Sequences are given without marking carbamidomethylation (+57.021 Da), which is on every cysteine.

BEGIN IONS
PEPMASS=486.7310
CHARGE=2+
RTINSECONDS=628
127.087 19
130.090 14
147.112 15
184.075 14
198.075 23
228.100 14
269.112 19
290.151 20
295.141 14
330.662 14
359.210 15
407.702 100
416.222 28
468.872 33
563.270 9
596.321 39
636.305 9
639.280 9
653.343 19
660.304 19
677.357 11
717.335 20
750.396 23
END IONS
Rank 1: TGPGPM(ox)GPSR
Confidence: 0.99
PTMs: oxidation on M6
Error: -2.1 ppm
Share of listed intensity explained: 60%
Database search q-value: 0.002
Assigned peaks:
359.210 y3
416.222 y4
563.270 y5
660.304 y6
330.662 y6(2+)
717.335 y7
407.702 y8(2+)
596.321 y6-CH4SO
653.343 y7-CH4SO
750.396 y8-CH4SO
295.141 b4-H2O

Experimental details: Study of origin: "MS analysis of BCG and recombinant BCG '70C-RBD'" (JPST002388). Conditions of this sample: organism: Mycobacterium bovis BCG; medium: Sauton medium; extract: SDS-PAGE gel band, in-gel trypsin digest. The digestion used trypsin. Mass spectrometer used: TripleTOF 5600.